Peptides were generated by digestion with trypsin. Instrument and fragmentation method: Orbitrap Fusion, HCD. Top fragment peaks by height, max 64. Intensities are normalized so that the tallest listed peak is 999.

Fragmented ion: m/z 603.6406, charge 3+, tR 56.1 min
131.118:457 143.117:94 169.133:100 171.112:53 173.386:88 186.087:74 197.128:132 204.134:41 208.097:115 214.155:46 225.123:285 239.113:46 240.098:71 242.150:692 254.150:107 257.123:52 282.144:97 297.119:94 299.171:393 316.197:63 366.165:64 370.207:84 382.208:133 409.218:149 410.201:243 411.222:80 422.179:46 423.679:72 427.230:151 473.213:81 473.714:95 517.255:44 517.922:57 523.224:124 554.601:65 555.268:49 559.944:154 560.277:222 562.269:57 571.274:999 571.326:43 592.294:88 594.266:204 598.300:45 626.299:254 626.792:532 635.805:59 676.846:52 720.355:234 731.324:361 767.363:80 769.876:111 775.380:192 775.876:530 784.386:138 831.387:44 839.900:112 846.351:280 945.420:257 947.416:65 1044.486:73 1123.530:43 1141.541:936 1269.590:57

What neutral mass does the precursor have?
1807.900 Da, from (m/z − 1.00728) × 3.

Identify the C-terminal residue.
R, that is, arginine.

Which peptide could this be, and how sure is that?
#1 LQQGLQPVVDHATC[Carbamidomethyl]SR | 99%

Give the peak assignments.
143.117 (GL-CO internal), 169.133 (PV-CO internal), 171.112 (GL internal), 186.087 (QG internal), 197.128 (PV internal), 214.155 (a2), 225.123 (b2-NH3), 242.150 (b2), 257.123 (QQ internal), 299.171 (QGL internal), 366.165 (y6^2), 370.207 (b3), 409.218 (b4-H2O), 410.201 (b4-NH3), 411.222 (PVVD internal), 422.179 (y3), 423.679 (y7^2), 427.230 (b4), 473.213 (y8^2), 473.714 (y8^2 M+1), 523.224 (y4), 562.269 (y10-H2O^2), 571.274 (y10^2), 594.266 (y5), 626.299 (y11-H2O^2), 626.792 (y11-NH3^2), 720.355 (y13^2), 731.324 (y6), 775.380 (y14-H2O^2), 775.876 (y14-NH3^2), 784.386 (y14^2), 839.900 (y15-NH3^2), 846.351 (y7), 945.420 (y8), 1044.486 (y9), 1123.530 (y10-H2O), 1141.541 (y10), 1269.590 (y11)

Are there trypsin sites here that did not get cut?
No, none.

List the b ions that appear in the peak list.
b2, b3 and b4.